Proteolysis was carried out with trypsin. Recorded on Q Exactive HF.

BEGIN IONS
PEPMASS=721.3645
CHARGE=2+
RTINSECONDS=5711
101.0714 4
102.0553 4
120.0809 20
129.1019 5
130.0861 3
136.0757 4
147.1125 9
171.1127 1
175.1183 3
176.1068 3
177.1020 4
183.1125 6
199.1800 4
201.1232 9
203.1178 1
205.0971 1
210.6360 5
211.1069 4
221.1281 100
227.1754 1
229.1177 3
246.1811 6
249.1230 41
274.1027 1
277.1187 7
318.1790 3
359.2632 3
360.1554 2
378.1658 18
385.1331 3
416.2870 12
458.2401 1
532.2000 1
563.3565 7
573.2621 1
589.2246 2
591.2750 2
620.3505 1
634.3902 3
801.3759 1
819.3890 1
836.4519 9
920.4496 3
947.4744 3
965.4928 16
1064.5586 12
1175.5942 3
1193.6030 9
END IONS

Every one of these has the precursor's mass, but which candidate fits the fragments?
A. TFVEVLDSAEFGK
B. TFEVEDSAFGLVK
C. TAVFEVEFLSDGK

Answer: B (TFEVEDSAFGLVK).

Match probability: 99%
Identified fragments:
a2: 221.1281
b2: 249.1230
Imm-F: 120.0809
b3: 378.1658
y9: 965.4928
y10: 1064.5586
y4: 416.2870
y8: 836.4519
int(EV-CO): 201.1232
y11: 1193.6030
y1: 147.1125
int(FE): 277.1187
y5: 563.3565
y2: 246.1811
y1-H2O: 129.1019
Imm-E: 102.0553
int(FG-CO): 177.1020
int(EV-H2O): 211.1069
int(EV): 229.1177
y6: 634.3902
y11-H2O: 1175.5942
y9-H2O: 947.4744
int(FGL): 318.1790
y1-NH3: 130.0861
y3: 359.2632
b3-H2O: 360.1554
int(GL): 171.1127
int(DSA): 274.1027
int(FG): 205.0971